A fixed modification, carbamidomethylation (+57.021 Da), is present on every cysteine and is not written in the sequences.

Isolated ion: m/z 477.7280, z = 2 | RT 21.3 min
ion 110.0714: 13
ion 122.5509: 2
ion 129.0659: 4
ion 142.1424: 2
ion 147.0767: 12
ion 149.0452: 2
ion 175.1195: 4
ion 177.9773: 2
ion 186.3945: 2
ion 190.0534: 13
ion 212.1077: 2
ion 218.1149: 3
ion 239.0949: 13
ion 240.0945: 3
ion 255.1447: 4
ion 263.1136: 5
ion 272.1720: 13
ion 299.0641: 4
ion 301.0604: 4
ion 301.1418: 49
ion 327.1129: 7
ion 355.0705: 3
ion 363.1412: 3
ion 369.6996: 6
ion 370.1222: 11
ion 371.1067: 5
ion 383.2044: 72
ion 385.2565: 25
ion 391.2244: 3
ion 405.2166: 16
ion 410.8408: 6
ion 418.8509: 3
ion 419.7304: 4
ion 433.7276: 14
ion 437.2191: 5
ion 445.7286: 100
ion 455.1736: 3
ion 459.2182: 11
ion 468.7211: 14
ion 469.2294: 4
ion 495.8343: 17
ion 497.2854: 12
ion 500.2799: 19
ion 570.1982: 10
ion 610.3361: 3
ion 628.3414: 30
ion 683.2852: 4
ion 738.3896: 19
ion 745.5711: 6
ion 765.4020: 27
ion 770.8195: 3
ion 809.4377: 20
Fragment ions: y1 at 175.1195, y2 at 272.1720, y3 at 385.2565, y4 at 500.2799, y5 at 628.3414, y6 at 765.4020, y6^2+ at 383.2044, b1 at 190.0534, b2 at 327.1129, b3 at 455.1736, b4 at 570.1982, b5 at 683.2852, y2-NH3 at 255.1447, y5-H2O at 610.3361, b2-CH4SO at 263.1136, prec-CH4SO^2+ at 445.7286, prec-H2O^2+ at 468.7211, imm(H) at 110.0714
Possible identities:
* [Acetyl]-M[Oxidation]HQDLPR: near certain
Mods: acetylation on the N-terminus and oxidation on M1; Chemical formula: C39H63N13O13S; Precursor mass error: +2.7 ppm; Share of listed intensity explained: 57%; Backbone bonds with an ion: 6 of 6; Organism: Homo sapiens; Order not shown by the fragments: none

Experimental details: The analysed material came from Homo sapiens. Fragmentation mode: HCD.